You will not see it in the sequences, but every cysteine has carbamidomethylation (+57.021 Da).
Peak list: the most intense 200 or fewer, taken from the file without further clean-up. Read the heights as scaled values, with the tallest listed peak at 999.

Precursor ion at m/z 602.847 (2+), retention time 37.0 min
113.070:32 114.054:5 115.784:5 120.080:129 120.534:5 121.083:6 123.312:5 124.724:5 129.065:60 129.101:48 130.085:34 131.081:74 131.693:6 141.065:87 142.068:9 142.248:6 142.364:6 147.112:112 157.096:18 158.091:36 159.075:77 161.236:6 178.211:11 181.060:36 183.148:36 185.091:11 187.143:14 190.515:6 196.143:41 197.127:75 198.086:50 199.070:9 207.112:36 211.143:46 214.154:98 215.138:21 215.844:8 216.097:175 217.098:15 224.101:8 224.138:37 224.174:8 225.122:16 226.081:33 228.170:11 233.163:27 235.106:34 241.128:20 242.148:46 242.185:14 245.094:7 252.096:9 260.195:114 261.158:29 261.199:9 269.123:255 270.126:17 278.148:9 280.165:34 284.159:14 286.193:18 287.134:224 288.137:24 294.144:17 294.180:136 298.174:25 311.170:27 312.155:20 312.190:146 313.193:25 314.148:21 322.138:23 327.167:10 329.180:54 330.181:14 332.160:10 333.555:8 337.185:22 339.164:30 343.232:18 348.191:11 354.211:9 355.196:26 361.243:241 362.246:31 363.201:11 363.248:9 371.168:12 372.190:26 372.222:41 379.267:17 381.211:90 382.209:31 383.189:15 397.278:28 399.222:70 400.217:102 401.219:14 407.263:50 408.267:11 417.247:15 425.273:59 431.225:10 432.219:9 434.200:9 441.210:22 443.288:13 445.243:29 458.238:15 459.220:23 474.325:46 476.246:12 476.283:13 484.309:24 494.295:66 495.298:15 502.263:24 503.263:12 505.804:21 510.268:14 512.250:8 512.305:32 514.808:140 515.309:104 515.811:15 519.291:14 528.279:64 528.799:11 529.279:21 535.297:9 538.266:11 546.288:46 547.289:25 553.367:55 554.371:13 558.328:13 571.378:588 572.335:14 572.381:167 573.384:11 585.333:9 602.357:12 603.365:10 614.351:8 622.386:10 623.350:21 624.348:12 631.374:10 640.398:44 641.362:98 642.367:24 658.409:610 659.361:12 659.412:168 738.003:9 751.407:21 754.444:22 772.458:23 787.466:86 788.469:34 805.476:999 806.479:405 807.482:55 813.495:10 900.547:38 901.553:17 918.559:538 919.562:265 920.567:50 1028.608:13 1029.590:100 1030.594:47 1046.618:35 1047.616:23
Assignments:
mz,ion
147.112,y1
260.195,y2
361.243,y3
474.325,y4
571.378,y5
286.193,y5^2
658.409,y6
805.476,y7
918.559,y8
1046.618,y9
159.075,b2
287.134,b3
400.217,b4
129.101,y1-H2O
130.085,y1-NH3
242.185,y2-H2O
343.232,y3-H2O
553.367,y5-H2O
640.398,y6-H2O
787.466,y7-H2O
900.547,y8-H2O
1028.608,y9-H2O
1029.590,y9-NH3
514.808,y9-H2O^2
558.328,y10-H2O^2
141.065,b2-H2O
269.123,b3-H2O
382.209,b4-H2O
383.189,b4-NH3
131.081,a2
372.222,a4
157.096,int SP-CO
183.148,int PL-CO
185.091,int SP
187.143,int LT-CO
197.127,int LT-H2O
198.086,int SQ-H2O
207.112,int FS-CO
211.143,int PL
214.154,int QL-CO
215.138,int LT
216.097,int SQ
217.098,int FS-H2O
233.163,int LF-CO
235.106,int FS
242.148,int QL
261.158,int LF
280.165,int SPL-H2O
294.180,int PLT-H2O
298.174,int SPL
311.170,int SQL-H2O
312.190,int PLT
314.148,int FSP-H2O
329.180,int SQL
330.181,int LFS-H2O
332.160,int FSP
348.191,int LFS
399.222,int SPLT
425.273,int PLTL
445.243,int LFSP
476.246,int SQLF
120.080,F immonium
121.083,F immonium iso1
142.068,b2-H2O iso1
261.199,y2 iso1
270.126,b3-H2O iso1
288.137,b3 iso1
313.193,int PLT iso1
362.246,y3 iso1
363.248,y3 iso2
401.219,b4 iso1
515.309,y9-H2O^2 iso1
515.811,y9-H2O^2 iso2
554.371,y5-H2O iso1
572.381,y5 iso1
573.384,y5 iso2
659.412,y6 iso1
788.469,y7-H2O iso1
806.479,y7 iso1
807.482,y7 iso2
901.553,y8-H2O iso1
919.562,y8 iso1
920.567,y8 iso2
1030.594,y9-NH3 iso1
1047.616,y9 iso1
ID: ASQLFSPLTLK
Posterior probability: 99%
Molecular formula: C56H93N13O16 | Explained intensity: 82% | From protein: NADH:flavin oxidoreductase/NADH oxidase (Fjoh_1165, A5FKS1) | Location: 2-12 | Stretches of unproven order: A1-S2

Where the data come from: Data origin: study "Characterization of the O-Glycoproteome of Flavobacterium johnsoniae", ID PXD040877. Sample origin: Flavobacterium johnsoniae UW101. Sample conditions: strain: UW101; material: soluble fraction; extract: SDS-PAGE gel bands, trypsin digest. Proteins were subjected to digestion with trypsin. Recorded on Orbitrap Fusion Lumos.